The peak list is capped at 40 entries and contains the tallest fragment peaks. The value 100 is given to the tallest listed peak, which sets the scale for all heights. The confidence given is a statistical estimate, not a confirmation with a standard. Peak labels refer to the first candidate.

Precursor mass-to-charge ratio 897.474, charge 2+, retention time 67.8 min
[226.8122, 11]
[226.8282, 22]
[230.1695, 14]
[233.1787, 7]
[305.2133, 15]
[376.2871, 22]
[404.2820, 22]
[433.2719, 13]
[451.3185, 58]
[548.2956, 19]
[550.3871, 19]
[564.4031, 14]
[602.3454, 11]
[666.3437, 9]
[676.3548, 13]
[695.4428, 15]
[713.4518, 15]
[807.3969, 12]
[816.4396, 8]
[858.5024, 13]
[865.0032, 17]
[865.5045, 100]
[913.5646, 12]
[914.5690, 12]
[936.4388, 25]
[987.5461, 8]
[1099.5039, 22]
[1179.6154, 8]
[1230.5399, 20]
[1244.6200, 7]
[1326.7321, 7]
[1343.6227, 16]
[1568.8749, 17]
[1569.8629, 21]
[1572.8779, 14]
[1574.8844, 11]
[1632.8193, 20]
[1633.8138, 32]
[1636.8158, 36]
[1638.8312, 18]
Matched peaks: 451.3185 -> y1 +K[+304.2071]; 564.4031 -> y2 +L; 695.4428 -> y3 +M; 858.5024 -> y4 +Y; 987.5461 -> y5 +E; 433.2719 -> b1 +[+304.2071]-Q; 548.2956 -> b2 +D; 676.3548 -> b3 +Q; 807.3969 -> b4 +M; 936.4388 -> b5 +E; 1099.5039 -> b6 +Y; 1230.5399 -> b7 +M; 1343.6227 -> b8 +L; 305.2133 -> cleaved tag
Top hit: [+304.2071]-QDQMEYMLK[+304.2071]
Confidence: 0.99
Theoretical neutral mass: 1792.9349 Da; Explained intensity: 35%; Backbone bonds with an ion: 8 of 8; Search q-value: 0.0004; Protein: Uncharacterized protein (Bd2386, Q6MKK2); Location: 367-375; Organism: Bdellovibrio bacteriovorus

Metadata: The sample originates from Bdellovibrio bacteriovorus HD100. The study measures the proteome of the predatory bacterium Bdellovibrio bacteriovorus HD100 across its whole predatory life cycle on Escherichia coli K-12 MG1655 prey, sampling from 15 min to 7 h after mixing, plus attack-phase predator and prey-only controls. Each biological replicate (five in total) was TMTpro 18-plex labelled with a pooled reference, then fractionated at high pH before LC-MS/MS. Protease: trypsin. Spectra from Orbitrap Fusion Lumos.